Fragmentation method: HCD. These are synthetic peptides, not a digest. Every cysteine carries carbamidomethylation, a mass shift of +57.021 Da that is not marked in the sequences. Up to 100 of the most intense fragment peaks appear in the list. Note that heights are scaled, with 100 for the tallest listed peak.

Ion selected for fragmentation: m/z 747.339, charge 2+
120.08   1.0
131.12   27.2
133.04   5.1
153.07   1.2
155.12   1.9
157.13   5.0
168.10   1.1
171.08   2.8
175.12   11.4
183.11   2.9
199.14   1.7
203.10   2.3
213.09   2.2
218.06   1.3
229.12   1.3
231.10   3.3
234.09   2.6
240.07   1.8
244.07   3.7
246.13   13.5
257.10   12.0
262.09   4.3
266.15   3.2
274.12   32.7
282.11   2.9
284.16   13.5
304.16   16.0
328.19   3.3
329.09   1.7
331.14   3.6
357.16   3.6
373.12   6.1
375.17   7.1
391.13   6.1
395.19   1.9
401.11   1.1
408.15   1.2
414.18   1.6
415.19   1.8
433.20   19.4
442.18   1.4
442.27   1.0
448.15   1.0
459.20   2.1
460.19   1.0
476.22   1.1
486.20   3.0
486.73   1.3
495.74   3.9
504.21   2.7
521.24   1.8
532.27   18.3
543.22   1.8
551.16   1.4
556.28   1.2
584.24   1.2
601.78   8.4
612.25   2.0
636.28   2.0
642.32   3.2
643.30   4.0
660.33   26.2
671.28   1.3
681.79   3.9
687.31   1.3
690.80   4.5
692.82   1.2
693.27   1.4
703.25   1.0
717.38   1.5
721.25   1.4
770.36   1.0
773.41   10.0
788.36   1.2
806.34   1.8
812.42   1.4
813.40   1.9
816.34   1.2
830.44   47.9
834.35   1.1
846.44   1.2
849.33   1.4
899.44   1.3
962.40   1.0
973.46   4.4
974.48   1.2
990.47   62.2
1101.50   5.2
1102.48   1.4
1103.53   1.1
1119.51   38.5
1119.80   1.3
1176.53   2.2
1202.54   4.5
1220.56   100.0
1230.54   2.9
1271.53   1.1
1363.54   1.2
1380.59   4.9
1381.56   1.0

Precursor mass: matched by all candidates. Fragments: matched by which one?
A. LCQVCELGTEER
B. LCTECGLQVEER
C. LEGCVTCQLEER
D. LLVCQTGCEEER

The answer is B. Matched b and y ions per candidate: 7 for A, 18 for B, 6 for C and 5 for D.

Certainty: secure
Marked peaks: 133.04 [imm C(cam)], 175.12 [y1], 203.10 [int. TE-CO], 213.09 [int. TE-H2O], 218.06 [int. CG], 229.12 [int. VE], 231.10 [int. TE], 234.09 [int. CT-CO], 244.07 [int. CT-H2O], 246.13 [a2], 262.09 [int. CT], 274.12 [b2], 304.16 [y2], 357.16 [b3-H2O], 373.12 [int. CTE-H2O], 375.17 [b3], 391.13 [int. CTE], 433.20 [y3], 448.15 [int. TECG], 459.20 [int. CGLQ], 460.19 [int. ECGL], 476.22 [a4], 486.20 [b4-H2O], 486.73 [y8-H2O²⁺], 495.74 [y8²⁺], 504.21 [b4], 532.27 [y4], 551.16 [int. CTEC], 601.78 [y10-H2O²⁺], 642.32 [y5-H2O], 643.30 [y5-NH3], 660.33 [y5], 681.79 [y11-H2O²⁺], 690.80 [y11²⁺], 703.25 [b6-H2O], 773.41 [y6], 812.42 [y7-H2O], 813.40 [y7-NH3], 816.34 [b7-H2O], 830.44 [y7], 834.35 [b7], 962.40 [b8], 990.47 [y8], 1101.50 [y9-H2O], 1102.48 [y9-NH3], 1119.51 [y9], 1202.54 [y10-H2O], 1220.56 [y10], 1380.59 [y11]